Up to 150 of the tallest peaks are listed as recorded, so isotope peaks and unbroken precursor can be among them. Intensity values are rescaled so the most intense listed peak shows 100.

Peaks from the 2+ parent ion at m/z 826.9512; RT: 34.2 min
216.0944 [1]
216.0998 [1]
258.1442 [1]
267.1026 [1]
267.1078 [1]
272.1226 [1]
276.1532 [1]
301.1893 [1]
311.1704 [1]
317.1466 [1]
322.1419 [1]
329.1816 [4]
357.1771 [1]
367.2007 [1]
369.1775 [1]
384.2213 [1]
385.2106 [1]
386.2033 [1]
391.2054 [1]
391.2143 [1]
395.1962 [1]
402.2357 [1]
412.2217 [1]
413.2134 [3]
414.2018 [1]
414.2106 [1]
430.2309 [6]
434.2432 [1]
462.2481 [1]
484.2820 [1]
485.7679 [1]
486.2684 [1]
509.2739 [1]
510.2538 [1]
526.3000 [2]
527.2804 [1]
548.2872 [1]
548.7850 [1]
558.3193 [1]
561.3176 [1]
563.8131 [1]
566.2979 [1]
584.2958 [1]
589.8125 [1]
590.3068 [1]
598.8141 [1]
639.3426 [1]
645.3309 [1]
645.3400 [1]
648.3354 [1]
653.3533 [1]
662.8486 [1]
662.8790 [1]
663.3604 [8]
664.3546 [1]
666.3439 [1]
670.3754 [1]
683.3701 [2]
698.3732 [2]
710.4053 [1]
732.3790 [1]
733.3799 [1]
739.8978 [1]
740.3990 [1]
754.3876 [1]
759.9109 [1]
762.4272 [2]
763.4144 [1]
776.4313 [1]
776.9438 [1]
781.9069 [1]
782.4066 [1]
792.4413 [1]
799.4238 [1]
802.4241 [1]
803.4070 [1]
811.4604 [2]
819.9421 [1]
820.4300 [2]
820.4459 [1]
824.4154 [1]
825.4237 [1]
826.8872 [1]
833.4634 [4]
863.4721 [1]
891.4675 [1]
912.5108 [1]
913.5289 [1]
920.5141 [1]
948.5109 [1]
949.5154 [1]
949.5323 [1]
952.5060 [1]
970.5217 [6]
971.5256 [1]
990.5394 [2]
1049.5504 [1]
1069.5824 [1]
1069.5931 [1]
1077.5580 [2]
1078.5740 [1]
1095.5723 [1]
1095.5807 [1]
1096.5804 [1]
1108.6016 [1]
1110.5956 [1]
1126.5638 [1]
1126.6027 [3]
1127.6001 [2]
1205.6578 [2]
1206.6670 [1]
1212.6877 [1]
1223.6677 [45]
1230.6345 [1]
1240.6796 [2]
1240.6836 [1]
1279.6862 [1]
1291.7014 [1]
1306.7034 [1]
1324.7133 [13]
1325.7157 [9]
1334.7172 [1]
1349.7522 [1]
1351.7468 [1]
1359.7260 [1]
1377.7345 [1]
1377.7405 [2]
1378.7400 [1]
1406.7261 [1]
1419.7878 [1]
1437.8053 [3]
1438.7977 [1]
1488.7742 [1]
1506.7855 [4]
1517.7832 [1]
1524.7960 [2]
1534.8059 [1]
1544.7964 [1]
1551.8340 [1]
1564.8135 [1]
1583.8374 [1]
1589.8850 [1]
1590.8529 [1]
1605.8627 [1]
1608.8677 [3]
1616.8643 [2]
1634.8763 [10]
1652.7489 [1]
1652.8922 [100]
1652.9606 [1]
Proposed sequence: TNLTPGVHAVHIHEK (0.99)
Modified residues: none; Formula: C73H117N23O21; Error: +5.1 ppm; Intensity explained: 83%; Backbone bonds with an ion: 14 of 14; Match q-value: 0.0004; Cleavage: one end was not made by the enzyme; Order not shown by the fragments: none
Annotation: 276.1532 y2 | 413.2134 y3 | 526.3000 y4 | 663.3604 y5 | 762.4272 y6 | 833.4634 y7 | 970.5217 y8 | 485.7679 y8^2+ | 1069.5931 y9 | 1126.6027 y10 | 563.8131 y10^2+ | 1223.6677 y11 | 1324.7133 y12 | 1437.8053 y13 | 1551.8340 y14 | 776.4313 y14^2+ | 216.0998 b2 | 329.1816 b3 | 430.2309 b4 | 527.2804 b5 | 683.3701 b7 | 820.4300 b8 | 891.4675 b9 | 990.5394 b10 | 1240.6796 b12 | 1377.7405 b13 | 1506.7855 b14 | 258.1442 y2-H2O | 645.3400 y5-H2O | 952.5060 y8-H2O | 1108.6016 y10-H2O | 1205.6578 y11-H2O | 1306.7034 y12-H2O | 1419.7878 y13-H2O | 710.4053 y13-H2O^2+ | 1534.8059 y14-NH3 | 311.1704 b3-H2O | 412.2217 b4-H2O | 509.2739 b5-H2O | 510.2538 b5-NH3 | 566.2979 b6-H2O | 666.3439 b7-NH3 | 802.4241 b8-H2O | 803.4070 b8-NH3 | 1359.7260 b13-H2O | 1488.7742 b14-H2O | 301.1893 a3 | 402.2357 a4 | 792.4413 a8 | 863.4721 a9 | 1212.6877 a12 | 1349.7522 a13 | 1652.8922 precursor | 267.1078 int(HE) | 462.2481 int(PGVHA) | 561.3176 int(PGVHAV) | 971.5256 y8 isotope | 1127.6001 y10 isotope | 1206.6670 y11-H2O isotope | 1325.7157 y12 isotope | 1378.7400 b13 isotope | 1438.7977 y13 isotope

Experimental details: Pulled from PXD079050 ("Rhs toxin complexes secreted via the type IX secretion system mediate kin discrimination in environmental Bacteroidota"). Species: Chryseobacterium nematophagum. Recorded for this sample: material: culture supernatant (secreted proteins); time: overnight culture; extract: TCA precipitation. Protease: trypsin. Spectrometer: timsTOF HT.